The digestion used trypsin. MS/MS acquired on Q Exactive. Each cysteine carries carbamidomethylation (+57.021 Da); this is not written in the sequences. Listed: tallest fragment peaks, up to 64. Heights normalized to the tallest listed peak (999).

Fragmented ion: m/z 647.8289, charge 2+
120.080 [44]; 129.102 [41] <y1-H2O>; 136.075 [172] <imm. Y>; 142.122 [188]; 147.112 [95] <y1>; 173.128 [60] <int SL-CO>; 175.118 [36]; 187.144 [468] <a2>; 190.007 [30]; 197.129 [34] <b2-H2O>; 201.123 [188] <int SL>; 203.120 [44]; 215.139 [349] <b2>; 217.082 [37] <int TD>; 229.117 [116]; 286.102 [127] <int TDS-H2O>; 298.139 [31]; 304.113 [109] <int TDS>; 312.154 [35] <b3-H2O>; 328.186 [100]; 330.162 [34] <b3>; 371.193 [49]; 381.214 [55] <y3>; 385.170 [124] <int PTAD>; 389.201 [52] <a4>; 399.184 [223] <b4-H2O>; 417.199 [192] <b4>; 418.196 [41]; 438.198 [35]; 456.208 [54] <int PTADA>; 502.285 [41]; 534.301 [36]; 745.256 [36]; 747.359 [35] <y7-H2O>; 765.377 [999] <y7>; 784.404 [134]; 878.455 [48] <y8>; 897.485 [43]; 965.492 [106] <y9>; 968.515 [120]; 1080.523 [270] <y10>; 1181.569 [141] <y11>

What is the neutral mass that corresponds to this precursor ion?
The value is 1293.643 Da, the product of (m/z − 1.00728) and 2.

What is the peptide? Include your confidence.
ITDSLPTADAYK
Confidence: very strong, 99%
Other possibilities: n/a

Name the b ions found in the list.
b2, b3 and b4.